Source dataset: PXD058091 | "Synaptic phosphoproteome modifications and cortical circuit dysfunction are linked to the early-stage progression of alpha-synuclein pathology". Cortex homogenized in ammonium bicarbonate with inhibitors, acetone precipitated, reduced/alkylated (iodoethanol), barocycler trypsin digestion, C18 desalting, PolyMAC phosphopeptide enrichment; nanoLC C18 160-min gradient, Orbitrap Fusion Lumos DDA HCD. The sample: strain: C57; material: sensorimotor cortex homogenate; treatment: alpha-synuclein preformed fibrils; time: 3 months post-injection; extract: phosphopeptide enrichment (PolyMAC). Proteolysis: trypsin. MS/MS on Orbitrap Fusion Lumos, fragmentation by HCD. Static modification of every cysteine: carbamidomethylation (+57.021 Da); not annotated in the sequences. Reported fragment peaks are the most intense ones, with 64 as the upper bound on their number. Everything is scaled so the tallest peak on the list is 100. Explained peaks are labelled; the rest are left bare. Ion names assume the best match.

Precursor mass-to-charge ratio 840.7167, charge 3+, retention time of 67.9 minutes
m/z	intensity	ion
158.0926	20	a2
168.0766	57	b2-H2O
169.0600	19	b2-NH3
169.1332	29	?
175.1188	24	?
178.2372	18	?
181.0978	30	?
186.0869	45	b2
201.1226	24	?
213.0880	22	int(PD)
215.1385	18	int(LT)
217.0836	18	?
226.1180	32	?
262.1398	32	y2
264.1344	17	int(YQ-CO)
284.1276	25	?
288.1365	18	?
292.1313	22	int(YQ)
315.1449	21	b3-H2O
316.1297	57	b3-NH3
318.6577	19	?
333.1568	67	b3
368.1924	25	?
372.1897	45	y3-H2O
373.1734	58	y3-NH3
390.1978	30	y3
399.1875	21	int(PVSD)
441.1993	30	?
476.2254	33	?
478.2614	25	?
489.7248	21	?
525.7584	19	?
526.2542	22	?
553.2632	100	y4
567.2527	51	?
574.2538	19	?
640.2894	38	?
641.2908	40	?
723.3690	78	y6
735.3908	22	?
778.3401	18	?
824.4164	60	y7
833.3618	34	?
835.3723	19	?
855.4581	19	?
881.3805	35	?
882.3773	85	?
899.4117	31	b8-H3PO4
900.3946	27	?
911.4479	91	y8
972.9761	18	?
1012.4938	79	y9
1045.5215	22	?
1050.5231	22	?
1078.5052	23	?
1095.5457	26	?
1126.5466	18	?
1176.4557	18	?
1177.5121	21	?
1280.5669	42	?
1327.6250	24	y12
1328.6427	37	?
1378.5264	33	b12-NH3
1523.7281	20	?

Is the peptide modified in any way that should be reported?
The answer is yes: phosphorylation on S8.

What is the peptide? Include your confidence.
{"QGFPDRES(+79.97)PVSDLTSTGLYQDK": "fairly confident, 95%", "QGFPDRESPVS(+79.97)DLTSTGLYQDK": "doubtful, 5%"}
Too few site-determining ions to place the modification firmly.

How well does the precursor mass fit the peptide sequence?
From the calculated m/z, 840.7145, an error of +2.6 ppm follows.

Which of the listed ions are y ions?
y2, y3, y4, y6, y7, y8, y9 and y12.

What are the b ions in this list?
b2 and b3.